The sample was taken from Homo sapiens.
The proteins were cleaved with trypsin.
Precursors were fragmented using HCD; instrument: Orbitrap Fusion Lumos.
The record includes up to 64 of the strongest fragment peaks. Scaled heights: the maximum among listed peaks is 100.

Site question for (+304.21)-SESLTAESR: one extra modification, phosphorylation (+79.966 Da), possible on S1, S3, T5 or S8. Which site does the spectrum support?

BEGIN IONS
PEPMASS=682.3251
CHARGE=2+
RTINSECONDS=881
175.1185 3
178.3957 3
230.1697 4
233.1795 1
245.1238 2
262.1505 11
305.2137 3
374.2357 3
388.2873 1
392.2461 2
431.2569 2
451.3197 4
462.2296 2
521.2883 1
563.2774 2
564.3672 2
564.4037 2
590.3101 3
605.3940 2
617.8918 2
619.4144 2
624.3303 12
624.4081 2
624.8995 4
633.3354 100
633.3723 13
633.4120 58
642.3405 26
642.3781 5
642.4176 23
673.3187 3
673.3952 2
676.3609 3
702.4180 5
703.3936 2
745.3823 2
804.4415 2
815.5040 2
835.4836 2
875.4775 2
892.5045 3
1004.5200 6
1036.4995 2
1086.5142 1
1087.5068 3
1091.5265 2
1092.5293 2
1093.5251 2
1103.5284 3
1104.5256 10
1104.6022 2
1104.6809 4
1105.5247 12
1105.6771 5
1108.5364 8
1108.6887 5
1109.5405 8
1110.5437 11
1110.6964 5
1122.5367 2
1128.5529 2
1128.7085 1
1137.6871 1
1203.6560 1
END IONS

(+304.21)-SES(+79.97)LTAESR, with S3 as the site. S3, not S1, is consistent with b1 at 392.2461 and b2 at 521.2883. y5 at 563.2774 and y6 at 676.3609 will fit S3 but will not fit T5. y2 at 262.1505, y4 at 462.2296 and y6 at 676.3609 can be matched with the modification on S3, but not with it on S8.

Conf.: 0.99
Identified fragments: 175.1185 = y1; 245.1238 = y2-NH3; 262.1505 = y2; 305.2137 = whole tag; 392.2461 = b1; 462.2296 = y4; 521.2883 = b2; 563.2774 = y5; 590.3101 = b3-H3PO4; 633.3354 = precursor-H3PO4++; 673.3187 = precursor-H2O++; 676.3609 = y6; 703.3936 = b4-H3PO4; 745.3823 = y7-H3PO4; 804.4415 = b5-H3PO4; 875.4775 = b6-H3PO4; 1004.5200 = b7-H3PO4